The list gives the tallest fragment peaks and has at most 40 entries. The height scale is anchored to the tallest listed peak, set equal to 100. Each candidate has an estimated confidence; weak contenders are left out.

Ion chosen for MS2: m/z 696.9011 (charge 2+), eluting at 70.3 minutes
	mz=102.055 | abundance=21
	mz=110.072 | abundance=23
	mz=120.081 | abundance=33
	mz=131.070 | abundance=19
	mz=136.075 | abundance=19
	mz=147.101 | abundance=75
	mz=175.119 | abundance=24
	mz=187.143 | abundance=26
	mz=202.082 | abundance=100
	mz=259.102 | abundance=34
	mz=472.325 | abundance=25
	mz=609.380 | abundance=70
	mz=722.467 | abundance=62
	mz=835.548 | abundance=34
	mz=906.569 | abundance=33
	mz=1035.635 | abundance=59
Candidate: NSGVEALIHAILR
How sure: near certain, 99%
Mods: none
Elemental formula: C61H105N19O18
Monoisotopic mass: 1391.7885 Da
Precursor mass error: -0.6 ppm
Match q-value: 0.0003
Organism: Homo sapiens
Cleavage: one end was not made by the enzyme
Ions assigned: y1 = 175.119 | y4 = 472.325 | y5 = 609.380 | y6 = 722.467 | y7 = 835.548 | y9 = 1035.635 | b2 = 202.082 | b3 = 259.102 | Imm-E = 102.055 | Imm-H = 110.072

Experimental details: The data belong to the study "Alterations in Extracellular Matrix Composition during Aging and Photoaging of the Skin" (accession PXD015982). Source species: Homo sapiens. The peptides result from digestion with trypsin. The peptides were measured on LTQ Orbitrap Velos.